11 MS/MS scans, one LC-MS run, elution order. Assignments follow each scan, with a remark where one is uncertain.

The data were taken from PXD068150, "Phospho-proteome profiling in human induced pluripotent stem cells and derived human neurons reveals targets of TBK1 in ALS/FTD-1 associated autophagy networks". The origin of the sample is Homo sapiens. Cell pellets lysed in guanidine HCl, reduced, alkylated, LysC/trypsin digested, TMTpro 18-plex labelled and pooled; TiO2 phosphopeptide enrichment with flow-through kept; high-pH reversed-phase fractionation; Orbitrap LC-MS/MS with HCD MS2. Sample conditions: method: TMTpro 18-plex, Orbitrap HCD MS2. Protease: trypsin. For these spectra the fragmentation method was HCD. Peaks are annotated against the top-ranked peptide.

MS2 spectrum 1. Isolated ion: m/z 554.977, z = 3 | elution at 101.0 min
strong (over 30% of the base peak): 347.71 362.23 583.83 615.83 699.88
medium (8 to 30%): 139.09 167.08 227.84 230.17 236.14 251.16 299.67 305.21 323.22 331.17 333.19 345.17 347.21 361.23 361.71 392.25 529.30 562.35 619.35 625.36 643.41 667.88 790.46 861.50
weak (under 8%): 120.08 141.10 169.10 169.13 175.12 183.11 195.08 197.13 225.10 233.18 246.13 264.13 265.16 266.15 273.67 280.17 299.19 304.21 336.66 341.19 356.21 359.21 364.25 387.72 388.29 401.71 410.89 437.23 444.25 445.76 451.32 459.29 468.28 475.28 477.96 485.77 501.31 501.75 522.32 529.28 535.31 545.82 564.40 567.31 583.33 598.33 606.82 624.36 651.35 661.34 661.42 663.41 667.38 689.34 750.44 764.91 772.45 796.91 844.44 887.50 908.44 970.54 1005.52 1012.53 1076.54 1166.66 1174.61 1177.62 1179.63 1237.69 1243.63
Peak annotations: 451.32 -> y1+ +K(tmtpro); 562.35 -> y2+ +E(-h2o); 661.42 -> y3+ +V; 790.46 -> y4+ +E; 861.50 -> y5+ +A; 392.25 -> b1+ +(tmtpro)-S; 529.30 -> b2+ +H; 265.16 -> b2++; 689.34 -> b3+ +C(cam); 345.17 -> b3++; 401.71 -> b4++ +I; 437.23 -> b5++ +A; 501.75 -> b6++ +E; 643.41 -> y3-H2O+; 772.45 -> y4-H2O+; 364.25 -> a1+; 501.31 -> a2+; 661.34 -> a3+; 305.21 -> tag ion
Top hit: (tmtpro)-SHC(cam)IAEVE(-h2o)K(tmtpro)
Estimated confidence: strong
Mods: a TMTpro tag on the N-terminus, carbamidomethylation on C3, dehydration on E8 and a TMTpro tag on K9; Calculated monoisotopic mass: 1661.9056 Da

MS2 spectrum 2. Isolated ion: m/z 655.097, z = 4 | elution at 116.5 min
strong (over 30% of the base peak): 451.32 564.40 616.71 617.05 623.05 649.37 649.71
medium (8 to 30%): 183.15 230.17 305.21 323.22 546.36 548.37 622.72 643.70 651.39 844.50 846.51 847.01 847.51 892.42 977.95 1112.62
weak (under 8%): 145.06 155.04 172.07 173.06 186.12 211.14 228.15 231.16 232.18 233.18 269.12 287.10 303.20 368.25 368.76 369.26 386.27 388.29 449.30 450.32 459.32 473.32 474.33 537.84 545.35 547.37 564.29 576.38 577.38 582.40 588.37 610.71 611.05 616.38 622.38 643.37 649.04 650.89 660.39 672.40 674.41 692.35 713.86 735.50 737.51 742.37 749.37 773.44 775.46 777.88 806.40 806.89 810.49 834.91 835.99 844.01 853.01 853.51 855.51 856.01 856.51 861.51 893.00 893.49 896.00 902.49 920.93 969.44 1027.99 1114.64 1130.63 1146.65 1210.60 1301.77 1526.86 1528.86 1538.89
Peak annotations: 451.32 -> y1+ +K(tmtpro); 564.40 -> y2+ +L; 713.86 -> b10++; 742.37 -> b11++ +G; 777.88 -> b12++ +A; 806.40 -> b13++ +G; 834.91 -> b14++ +G; 892.42 -> b15++ +N(deam); 920.93 -> b16++ +G; 977.95 -> b17++ +N; 969.44 -> b17-NH3++; 305.21 -> tag ion; 806.89 -> b13++ isotope
Top hit: (tmtpro)-GNPIC(cam)SLHDQGAGGN(deam)GNVLK(tmtpro)
Estimated confidence: strong
Mods: a TMTpro tag on the N-terminus, carbamidomethylation on C5, deamidation on N15 and a TMTpro tag on K20; Calculated monoisotopic mass: 2616.3575 Da

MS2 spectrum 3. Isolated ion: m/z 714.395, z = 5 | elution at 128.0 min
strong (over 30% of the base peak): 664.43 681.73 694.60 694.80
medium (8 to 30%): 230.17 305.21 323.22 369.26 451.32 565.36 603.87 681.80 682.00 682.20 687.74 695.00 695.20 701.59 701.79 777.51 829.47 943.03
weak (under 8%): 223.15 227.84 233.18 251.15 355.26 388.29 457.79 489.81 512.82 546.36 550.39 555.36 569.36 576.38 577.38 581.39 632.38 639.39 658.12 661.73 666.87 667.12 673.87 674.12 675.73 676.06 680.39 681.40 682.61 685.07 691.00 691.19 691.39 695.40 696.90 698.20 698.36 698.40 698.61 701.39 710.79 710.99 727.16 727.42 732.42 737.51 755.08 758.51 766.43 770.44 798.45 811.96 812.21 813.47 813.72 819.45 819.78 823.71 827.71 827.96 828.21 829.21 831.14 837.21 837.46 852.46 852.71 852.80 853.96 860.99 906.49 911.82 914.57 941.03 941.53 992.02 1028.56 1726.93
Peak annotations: 451.32 -> y1+ +K(tmtpro); 565.36 -> y2+ +N; 664.43 -> y3+ +V; 777.51 -> y4+ +L; 914.57 -> y5+ +H; 457.79 -> y5++; 737.51 -> b1+ +(tmtpro)-K(tmtpro); 369.26 -> b1++; 489.81 -> b4++ +PSG; 546.36 -> b5++ +L; 603.87 -> b6++ +N(deam); 632.38 -> b7++ +G; 696.90 -> b8++ +E; 732.42 -> b9++ +A; 694.60 -> p-H3PO4^5; 701.39 -> p-CH4SO^5; 710.79 -> p-NH3^5; 305.21 -> tag ion; 694.80 -> p-H3PO4^5 isotope; 695.00 -> p-H3PO4^5 2nd isotope; 695.20 -> p-H3PO4^5 3rd isotope; 701.59 -> p-CH4SO^5 isotope; 701.79 -> p-CH4SO^5 2nd isotope; 710.99 -> p-NH3^5 isotope
Top hit: (tmtpro)-K(tmtpro)PSGLN(deam)GEAS(ph)K(tmtpro)SQEM(ox)VHLVNK(tmtpro) with an M+1 precursor
Estimated confidence: strong
Mods: a TMTpro tag on the N-terminus, a TMTpro tag on K1, deamidation on N6, phosphorylation on S10, a TMTpro tag on K11, oxidation on M15 and a TMTpro tag on K21; Calculated monoisotopic mass: 3565.9322 Da

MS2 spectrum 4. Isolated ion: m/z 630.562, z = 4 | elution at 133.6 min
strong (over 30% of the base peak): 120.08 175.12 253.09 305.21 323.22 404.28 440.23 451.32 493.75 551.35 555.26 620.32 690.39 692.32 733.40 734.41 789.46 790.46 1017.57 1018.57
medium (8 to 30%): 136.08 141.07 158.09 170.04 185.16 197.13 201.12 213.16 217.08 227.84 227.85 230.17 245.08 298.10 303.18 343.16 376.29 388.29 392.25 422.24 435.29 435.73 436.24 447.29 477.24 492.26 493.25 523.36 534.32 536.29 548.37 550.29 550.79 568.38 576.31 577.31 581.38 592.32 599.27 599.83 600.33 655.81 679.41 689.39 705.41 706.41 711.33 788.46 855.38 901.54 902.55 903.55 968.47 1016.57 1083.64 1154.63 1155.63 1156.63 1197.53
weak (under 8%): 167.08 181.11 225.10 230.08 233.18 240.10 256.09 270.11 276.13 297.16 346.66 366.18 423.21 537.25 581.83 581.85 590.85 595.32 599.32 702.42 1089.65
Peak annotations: 175.12 -> y1+ +R; 303.18 -> y2+ +Q; 440.23 -> y3+ +H; 555.26 -> y4+ +N(deam); 692.32 -> y5+ +H; 346.66 -> y5++; 855.38 -> y6+ +Y; 968.47 -> y7+ +L; 1197.53 -> y9+ +ND; 599.27 -> y9++; 655.81 -> y10++ +L; 404.28 -> b1+ +(tmtpro)-V; 551.35 -> b2+ +F; 679.41 -> b3+ +Q; 158.09 -> y1-NH3+; 423.21 -> y3-NH3+; 537.25 -> y4-H2O+; 711.33 -> y11-NH3++; 376.29 -> a1+; 523.36 -> a2+; 343.16 -> internal LND; 120.08 -> immonium F; 136.08 -> immonium Y; 305.21 -> tag ion
Top hit: (tmtpro)-VFQGTDEQLNDLYHN(deam)HQR
Estimated confidence: very strong
Mods: a TMTpro tag on the N-terminus and deamidation on N15; Calculated monoisotopic mass: 2518.2162 Da

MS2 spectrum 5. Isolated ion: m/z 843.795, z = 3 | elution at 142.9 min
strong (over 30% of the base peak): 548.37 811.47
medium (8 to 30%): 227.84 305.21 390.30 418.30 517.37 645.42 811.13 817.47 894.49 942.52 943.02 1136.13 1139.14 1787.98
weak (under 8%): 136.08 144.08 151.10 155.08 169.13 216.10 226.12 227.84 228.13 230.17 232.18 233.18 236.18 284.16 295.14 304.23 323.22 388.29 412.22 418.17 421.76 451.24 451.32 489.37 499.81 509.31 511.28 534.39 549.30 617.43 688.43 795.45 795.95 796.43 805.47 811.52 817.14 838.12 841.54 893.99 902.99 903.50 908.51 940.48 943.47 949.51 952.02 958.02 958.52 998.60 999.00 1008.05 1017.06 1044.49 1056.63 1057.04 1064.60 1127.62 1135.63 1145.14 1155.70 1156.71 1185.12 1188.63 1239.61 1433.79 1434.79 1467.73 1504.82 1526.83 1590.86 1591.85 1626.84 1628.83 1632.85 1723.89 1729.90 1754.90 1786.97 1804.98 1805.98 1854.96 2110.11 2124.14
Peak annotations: 451.32 -> y1+ +K(tmtpro); 548.37 -> y2+ +P; 940.48 -> y6+; 418.30 -> b1+ +(tmtpro)-I; 517.37 -> b2+ +V; 645.42 -> b3+ +Q; 841.54 -> b5+ +PV; 1056.63 -> b8+ +SGA; 1155.70 -> b9+ +V; 1433.79 -> b11+ +YD; 795.45 -> b12++ +R; 688.43 -> y4-H3PO4+; 421.76 -> y6-H3PO4++; 998.60 -> y7-H3PO4+; 499.81 -> y7-H3PO4++; 1590.86 -> y13-H3PO4+; 1786.97 -> y15-H3PO4+; 893.99 -> y15-H3PO4++; 958.02 -> y16-H3PO4++; 942.52 -> b16-H3PO4++; 390.30 -> a1+; 489.37 -> a2+; 617.43 -> a3+; 811.13 -> p-H3PO4+++; 838.12 -> p-NH3+++; 216.10 -> internal SGA; 226.12 -> internal PGA; 228.13 -> internal GAV; 284.16 -> internal PVS; 412.22 -> internal QPVS; 511.28 -> internal PVSGAV; 136.08 -> immonium Y; 305.21 -> tag ion; 795.95 -> b12++ isotope; 943.02 -> b16-H3PO4++ isotope; 958.52 -> y16-H3PO4++ isotope; 1156.71 -> b9+ isotope; 1434.79 -> b11+ isotope; 1591.85 -> y13-H3PO4+ isotope; 1787.98 -> y15-H3PO4+ isotope
Top hit: (tmtpro)-IVQPVSGAVYDRPGAS(ph)PK(tmtpro)
Estimated confidence: very strong
Mods: a TMTpro tag on the N-terminus, phosphorylation on S16 and a TMTpro tag on K18; Calculated monoisotopic mass: 2528.3649 Da; Specificity: one end was not made by the enzyme

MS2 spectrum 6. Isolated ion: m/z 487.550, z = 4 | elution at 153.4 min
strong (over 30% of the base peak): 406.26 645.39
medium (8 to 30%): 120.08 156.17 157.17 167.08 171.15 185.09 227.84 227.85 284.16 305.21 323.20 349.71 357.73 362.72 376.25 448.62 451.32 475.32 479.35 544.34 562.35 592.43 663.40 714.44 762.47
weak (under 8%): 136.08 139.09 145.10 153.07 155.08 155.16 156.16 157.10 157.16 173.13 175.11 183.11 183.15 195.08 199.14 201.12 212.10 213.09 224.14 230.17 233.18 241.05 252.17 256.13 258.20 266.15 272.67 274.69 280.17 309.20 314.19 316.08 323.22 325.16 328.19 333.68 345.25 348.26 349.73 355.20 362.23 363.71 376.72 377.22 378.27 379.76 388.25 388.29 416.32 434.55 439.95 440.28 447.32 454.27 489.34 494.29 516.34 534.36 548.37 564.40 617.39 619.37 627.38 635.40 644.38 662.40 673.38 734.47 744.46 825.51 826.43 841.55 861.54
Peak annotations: 451.32 -> y1+ +K(tmtpro); 548.37 -> y2+ +P; 274.69 -> y2++; 617.39 -> y3+ +S(-h2o); 309.20 -> y3++; 714.44 -> y4+ +P; 357.73 -> y4++; 494.29 -> y7++ +TTA; 376.25 -> b1+ +(tmtpro)-A; 475.32 -> b2+ +V; 562.35 -> b3+ +S; 663.40 -> b4+ +T; 762.47 -> b5+ +V; 861.54 -> b6+ +V; 544.34 -> b3-H2O+; 645.39 -> b4-H2O+; 744.46 -> b5-H2O+; 348.26 -> a1+; 447.32 -> a2+; 534.36 -> a3+; 635.40 -> a4+; 734.47 -> a5+; 305.21 -> tag ion
Top hit: (tmtpro)-AVSTVVVTTAPS(-h2o)PK(tmtpro)
Estimated confidence: strong
Mods: a TMTpro tag on the N-terminus, dehydration on S12 and a TMTpro tag on K14; Calculated monoisotopic mass: 1946.1698 Da

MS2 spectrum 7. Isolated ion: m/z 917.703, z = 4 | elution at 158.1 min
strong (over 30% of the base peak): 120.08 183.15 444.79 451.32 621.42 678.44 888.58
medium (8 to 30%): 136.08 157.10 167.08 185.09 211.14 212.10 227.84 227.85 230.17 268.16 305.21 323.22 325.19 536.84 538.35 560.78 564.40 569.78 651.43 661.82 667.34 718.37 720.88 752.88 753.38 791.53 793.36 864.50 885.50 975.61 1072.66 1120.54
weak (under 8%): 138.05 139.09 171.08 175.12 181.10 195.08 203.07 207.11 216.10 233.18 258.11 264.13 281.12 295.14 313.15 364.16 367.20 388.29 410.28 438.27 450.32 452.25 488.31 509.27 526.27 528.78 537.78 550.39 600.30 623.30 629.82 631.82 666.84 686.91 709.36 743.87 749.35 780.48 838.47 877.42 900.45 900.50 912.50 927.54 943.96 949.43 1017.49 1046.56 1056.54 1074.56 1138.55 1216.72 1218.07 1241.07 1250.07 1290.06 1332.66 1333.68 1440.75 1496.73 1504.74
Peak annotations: 451.32 -> y1+ +K(tmtpro); 564.40 -> y2+ +I; 621.42 -> y3+ +G; 678.44 -> y4+ +G; 791.53 -> y5+ +L; 888.58 -> y6+ +P; 444.79 -> y6++; 975.61 -> y7+ +S; 488.31 -> y7++; 1072.66 -> y8+ +P; 536.84 -> y8++; 1216.72 -> y10+ +GS; 526.27 -> b6++; 1138.55 -> b7+ +S; 569.78 -> b7++; 661.82 -> b9++ +PS; 718.37 -> b10++ +I; 900.50 -> b5-CH4SO+; 1074.56 -> b7-CH4SO+; 1120.54 -> b7-H2O+; 560.78 -> b7-H2O++; 709.36 -> b10-H2O++; 1504.74 -> b11-H3PO4+; 752.88 -> b11-H3PO4++; 1290.06 -> b21-NH3++; 157.10 -> internal SP-CO; 167.08 -> internal SP-H2O; 183.15 -> internal PL-CO; 185.09 -> internal SP; 203.07 -> internal SD; 211.14 -> internal PL; 212.10 -> internal PN; 216.10 -> internal NT; 268.16 -> internal PLG; 295.14 -> internal PNT-H2O; 313.15 -> internal PNT; 325.19 -> internal PLGG; 438.27 -> internal PLGGI; 452.25 -> internal PSPLG; 509.27 -> internal PSPLGG; 120.08 -> immonium F; 305.21 -> tag ion; 753.38 -> b11-H3PO4++ isotope
Top hit: (tmtpro)-RM(ox)QNNSSPSIS(ph)PNTSFTSDGSPSPLGGIK(tmtpro)
Estimated confidence: strong
Mods: a TMTpro tag on the N-terminus, oxidation on M2, phosphorylation on S11 and a TMTpro tag on K29; Calculated monoisotopic mass: 3666.7846 Da; Specificity: one end was not made by the enzyme

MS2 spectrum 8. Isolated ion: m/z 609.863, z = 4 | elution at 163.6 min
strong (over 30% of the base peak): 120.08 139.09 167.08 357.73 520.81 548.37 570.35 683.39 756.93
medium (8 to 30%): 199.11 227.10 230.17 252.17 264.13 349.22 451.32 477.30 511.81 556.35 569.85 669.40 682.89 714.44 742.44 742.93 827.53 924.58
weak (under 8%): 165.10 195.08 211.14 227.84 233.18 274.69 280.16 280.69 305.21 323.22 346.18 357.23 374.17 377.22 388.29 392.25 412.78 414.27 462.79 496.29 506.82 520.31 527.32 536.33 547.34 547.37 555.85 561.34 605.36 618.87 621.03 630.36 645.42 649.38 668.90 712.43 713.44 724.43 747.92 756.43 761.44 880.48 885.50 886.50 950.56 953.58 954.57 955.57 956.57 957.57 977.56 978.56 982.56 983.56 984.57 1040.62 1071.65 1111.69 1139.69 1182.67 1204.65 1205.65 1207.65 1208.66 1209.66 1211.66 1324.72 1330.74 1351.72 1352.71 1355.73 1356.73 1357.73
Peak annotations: 451.32 -> y1+ +K(tmtpro); 548.37 -> y2+ +P; 274.69 -> y2++; 645.42 -> y3+ +P; 323.22 -> y3++; 714.44 -> y4+ +S(-h2o); 357.73 -> y4++; 827.53 -> y5+ +L; 414.27 -> y5++; 924.58 -> y6+ +P; 462.79 -> y6++; 1071.65 -> y7+ +F; 536.33 -> y7++; 649.38 -> y9++ +PE; 392.25 -> b1+ +(tmtpro)-S; 412.78 -> b2++ +K(tmtpro); 477.30 -> b3++ +E; 1040.62 -> b4+ +S; 520.81 -> b4++; 1139.69 -> b5+ +V; 570.35 -> b5++; 618.87 -> b6++ +P; 683.39 -> b7++ +E; 756.93 -> b8++ +F; 527.32 -> y7-H2O++; 1182.67 -> y8-H2O+; 511.81 -> b4-H2O++; 561.34 -> b5-H2O++; 747.92 -> b8-H2O++; 1111.69 -> a5+; 605.36 -> p-H2O++++; 139.09 -> internal S(-h2o)P-CO; 167.08 -> internal S(-h2o)P; 199.11 -> internal PE-CO; 211.14 -> internal PL; 227.10 -> internal PE; 264.13 -> internal S(-h2o)PP; 280.16 -> internal PLS(-h2o); 374.17 -> internal PEF; 377.22 -> internal PLS(-h2o)P; 120.08 -> immonium F; 305.21 -> tag ion
Top hit: (tmtpro)-SK(tmtpro)ESVPEFPLS(-h2o)PPK(tmtpro)
Estimated confidence: strong
Mods: a TMTpro tag on the N-terminus, a TMTpro tag on K2, dehydration on S11 and a TMTpro tag on K14; Calculated monoisotopic mass: 2435.4246 Da

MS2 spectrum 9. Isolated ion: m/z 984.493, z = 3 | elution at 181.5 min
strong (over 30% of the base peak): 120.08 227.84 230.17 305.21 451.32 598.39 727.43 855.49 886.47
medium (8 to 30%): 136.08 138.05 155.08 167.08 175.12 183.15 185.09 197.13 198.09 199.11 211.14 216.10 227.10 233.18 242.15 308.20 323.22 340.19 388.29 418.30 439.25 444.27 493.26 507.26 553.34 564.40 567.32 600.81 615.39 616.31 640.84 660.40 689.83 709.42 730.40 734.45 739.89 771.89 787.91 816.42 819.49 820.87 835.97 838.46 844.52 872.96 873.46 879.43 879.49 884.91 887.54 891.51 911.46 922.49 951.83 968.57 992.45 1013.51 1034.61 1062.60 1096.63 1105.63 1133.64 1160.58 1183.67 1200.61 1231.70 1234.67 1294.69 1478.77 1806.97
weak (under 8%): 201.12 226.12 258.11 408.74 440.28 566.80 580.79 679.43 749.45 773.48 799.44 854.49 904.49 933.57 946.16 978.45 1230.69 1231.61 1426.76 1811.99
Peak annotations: 451.32 -> y1+ +K(tmtpro); 598.39 -> y2+ +F; 727.43 -> y3+ +E; 855.49 -> y4+ +Q; 968.57 -> y5+ +I; 1096.63 -> y6+ +Q; 1183.67 -> y7+ +S; 1426.76 -> y9+ +DQ; 1013.51 -> b6+; 507.26 -> b6++; 1160.58 -> b7+ +F; 580.79 -> b7++; 1231.61 -> b8+ +A; 616.31 -> b8++; 689.83 -> b9++ +M(ox); 820.87 -> b11++ +FD; 884.91 -> b12++ +Q; 992.45 -> b14++ +SQ; 709.42 -> y3-H2O+; 838.46 -> y4-NH3+; 1294.69 -> y8-NH3+; 615.39 -> b3-H3PO4+; 308.20 -> b3-H3PO4++; 408.74 -> b5-H3PO4++; 1062.60 -> b7-H3PO4+; 1133.64 -> b8-H3PO4+; 567.32 -> b8-H3PO4++; 640.84 -> b9-H3PO4++; 771.89 -> b11-H3PO4++; 879.43 -> b13-H3PO4++; 951.83 -> p-H3PO4+++; 120.08 -> immonium F; 305.21 -> tag ion
Top hit: (tmtpro)-RAT(ph)SNVFAM(ox)FDQSQIQEFK(tmtpro)
Estimated confidence: strong
Not ruled out: (tmtpro)-RATS(ph)NVFAM(ox)FDQSQIQEFK(tmtpro) (very weak)
Same sequence; the site is what is uncertain.
Mods: a TMTpro tag on the N-terminus, phosphorylation on T3, oxidation on M9 and a TMTpro tag on K19; Calculated monoisotopic mass: 2950.4545 Da; Specificity: one end was not made by the enzyme

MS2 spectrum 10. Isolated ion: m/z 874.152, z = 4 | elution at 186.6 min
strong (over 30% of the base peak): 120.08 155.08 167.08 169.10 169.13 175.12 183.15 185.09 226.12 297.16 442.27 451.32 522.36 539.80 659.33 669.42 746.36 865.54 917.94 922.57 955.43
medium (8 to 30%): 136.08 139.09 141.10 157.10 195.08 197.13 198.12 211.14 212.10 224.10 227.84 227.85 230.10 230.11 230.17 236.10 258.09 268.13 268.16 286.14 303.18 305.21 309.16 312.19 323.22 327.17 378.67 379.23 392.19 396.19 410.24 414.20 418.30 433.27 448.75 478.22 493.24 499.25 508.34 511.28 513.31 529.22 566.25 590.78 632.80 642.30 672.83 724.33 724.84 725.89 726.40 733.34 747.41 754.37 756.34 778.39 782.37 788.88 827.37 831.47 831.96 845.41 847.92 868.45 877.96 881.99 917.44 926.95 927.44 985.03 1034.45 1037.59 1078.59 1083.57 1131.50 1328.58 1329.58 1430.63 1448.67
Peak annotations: 175.12 -> y1+ +R; 303.18 -> y2+ +Q; 659.33 -> y5+ +PC(cam)V; 746.36 -> y6+ +S; 1034.45 -> y8+ +C(cam)Q; 1131.50 -> y9+ +P; 566.25 -> y9++; 448.75 -> b6++; 672.83 -> b10++; 754.37 -> b11++ +Y; 642.30 -> y5-NH3+; 1328.58 -> y12-H2O+; 1078.59 -> b8-H3PO4+; 539.80 -> b8-H3PO4++; 788.88 -> b12-H3PO4++; 845.41 -> b13-H3PO4++; 917.44 -> b15-H3PO4++; 212.10 -> internal TGA-H2O; 230.11 -> internal TGA; 120.08 -> immonium F; 136.08 -> immonium Y; 305.21 -> tag ion; 917.94 -> b15-H3PO4++ isotope; 1329.58 -> y12-H2O+ isotope
Top hit: (tmtpro)-GSFSGRLS(ph)PAYS(ph)LGSLTGASPC(cam)QSPC(cam)VQR with an M+2 precursor
Estimated confidence: moderate
Not ruled out: (tmtpro)-GSFSGRLS(ph)PAYSLGSLTGAS(ph)PC(cam)QSPC(cam)VQR with an M+2 precursor (very weak)
Same sequence; the site is what is uncertain.

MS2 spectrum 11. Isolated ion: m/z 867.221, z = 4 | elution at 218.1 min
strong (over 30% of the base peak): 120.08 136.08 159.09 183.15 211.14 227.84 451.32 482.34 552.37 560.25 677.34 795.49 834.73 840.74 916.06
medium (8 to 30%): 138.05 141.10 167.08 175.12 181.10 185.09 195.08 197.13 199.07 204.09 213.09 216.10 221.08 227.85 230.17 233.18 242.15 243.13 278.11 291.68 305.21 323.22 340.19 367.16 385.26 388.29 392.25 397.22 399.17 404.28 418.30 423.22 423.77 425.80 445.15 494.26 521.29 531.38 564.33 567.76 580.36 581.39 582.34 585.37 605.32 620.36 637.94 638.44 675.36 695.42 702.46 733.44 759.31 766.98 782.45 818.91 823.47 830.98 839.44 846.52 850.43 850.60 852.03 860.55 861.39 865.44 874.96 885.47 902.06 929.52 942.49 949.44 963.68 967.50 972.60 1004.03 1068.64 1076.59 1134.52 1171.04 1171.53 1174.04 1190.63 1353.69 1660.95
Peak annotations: 221.08 -> y2+ +SD; 560.25 -> y5+ +PLE; 850.60 -> b2+ +(tmtpro)-K(tmtpro)I; 425.80 -> b2++; 963.68 -> b3+ +I; 482.34 -> b3++; 581.39 -> b5++ +PT; 637.94 -> b6++ +L; 702.46 -> b7++ +E; 766.98 -> b8++ +E; 795.49 -> b9++ +G; 852.03 -> b10++ +L; 916.06 -> b11++ +Q; 972.60 -> b12++ +L; 305.21 -> tag ion; 638.44 -> b6++ isotope
Top hit: (tmtpro)-K(tmtpro)IIPTLEEGLQLPS(ph)PTATSQLPLESD
Estimated confidence: moderate
Not ruled out: (tmtpro)-K(tmtpro)IIPTLEEGLQLPSPTATS(ph)QLPLESD (very weak); (tmtpro)-K(tmtpro)IIPTLEEGLQLPSPT(ph)ATSQLPLESD (very weak)
Same sequence; the site is what is uncertain.